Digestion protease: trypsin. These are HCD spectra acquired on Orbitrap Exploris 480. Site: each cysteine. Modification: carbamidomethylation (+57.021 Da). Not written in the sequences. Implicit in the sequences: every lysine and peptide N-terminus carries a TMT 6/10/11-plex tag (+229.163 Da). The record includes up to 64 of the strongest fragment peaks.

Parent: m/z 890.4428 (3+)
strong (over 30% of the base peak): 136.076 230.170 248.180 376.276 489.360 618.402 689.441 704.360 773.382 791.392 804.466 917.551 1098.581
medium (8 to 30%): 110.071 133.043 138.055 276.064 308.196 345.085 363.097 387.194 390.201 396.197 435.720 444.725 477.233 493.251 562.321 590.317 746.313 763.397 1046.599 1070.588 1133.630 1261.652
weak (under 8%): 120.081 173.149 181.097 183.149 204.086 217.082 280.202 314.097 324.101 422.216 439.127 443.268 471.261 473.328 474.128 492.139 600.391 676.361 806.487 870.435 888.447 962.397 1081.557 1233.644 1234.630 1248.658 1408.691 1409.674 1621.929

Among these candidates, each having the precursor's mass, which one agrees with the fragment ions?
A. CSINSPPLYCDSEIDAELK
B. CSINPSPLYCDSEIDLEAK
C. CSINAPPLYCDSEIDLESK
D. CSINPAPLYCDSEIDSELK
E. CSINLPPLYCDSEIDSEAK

Option A. b and y ions with a match: 18 for A, 15 for B, 5 for C, 7 for D and 5 for E.

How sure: 99%
Explained peaks: 133.043: imm C(cam) | 136.076: imm Y | 217.082: SE internal | 230.170: tag ion | 276.064: CD internal | 308.196: PPL internal | 324.101: YC internal | 345.085: CDS-H2O internal | 363.097: CDS internal | 376.276: y1+ | 390.201: b1+ | 439.127: YCD internal | 471.261: PPLY internal | 477.233: b2+ | 489.360: y2+ | 492.139: CDSE internal | 562.321: a3+ | 590.317: b3+ | 600.391: y3-H2O+ | 618.402: y3+ | 676.361: a4+ | 689.441: y4+ | 704.360: b4+ | 746.313: PPLYCD internal | 763.397: a5+ | 773.382: b5-H2O+ | 791.392: b5+ | 804.466: y5+ | 870.435: b6-H2O+ | 888.447: b6+ | 917.551: y6+ | 1046.599: y7+ | 1070.588: a8+ | 1081.557: b8-NH3+ | 1098.581: b8+ | 1133.630: y8+ | 1233.644: a9+ | 1248.658: y9+ | 1261.652: b9+ | 1408.691: y10+